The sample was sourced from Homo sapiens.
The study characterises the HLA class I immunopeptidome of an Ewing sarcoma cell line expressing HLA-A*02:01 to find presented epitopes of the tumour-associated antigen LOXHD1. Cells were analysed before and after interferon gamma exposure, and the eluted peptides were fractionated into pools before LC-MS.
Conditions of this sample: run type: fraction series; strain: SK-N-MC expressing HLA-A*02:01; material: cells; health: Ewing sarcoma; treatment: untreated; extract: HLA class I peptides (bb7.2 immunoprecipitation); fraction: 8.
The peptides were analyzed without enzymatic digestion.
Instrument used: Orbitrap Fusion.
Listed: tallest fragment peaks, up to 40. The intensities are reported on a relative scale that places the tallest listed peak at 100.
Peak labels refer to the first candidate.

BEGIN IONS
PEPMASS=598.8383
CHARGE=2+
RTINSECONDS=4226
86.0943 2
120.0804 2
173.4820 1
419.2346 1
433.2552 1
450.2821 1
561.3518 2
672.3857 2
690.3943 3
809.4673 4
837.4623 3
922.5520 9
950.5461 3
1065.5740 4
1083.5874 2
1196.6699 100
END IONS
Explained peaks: 120.0804 = immonium F, 419.2346 = b6++, 433.2552 = b3, 561.3518 = b4, 672.3857 = b5-H2O, 690.3943 = b5, 809.4673 = a6, 837.4623 = b6, 922.5520 = a7, 950.5461 = b7, 1065.5740 = b8, 1196.6699 = p
Sequences that fit:
1. RLYKEFIDL - 99%
Modifications: none | Formula: C57H89N13O15 | Calculated monoisotopic mass: 1195.6601 Da | Matched intensity: 95% | Bond coverage: 6 of 8 | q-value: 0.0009 | From protein: Rho GTPase-activating protein 29 (ARHGAP29, Q52LW3) | Position in protein: 758-766 | Protein's organism: Homo sapiens | Stretches of unproven order: R1-Y3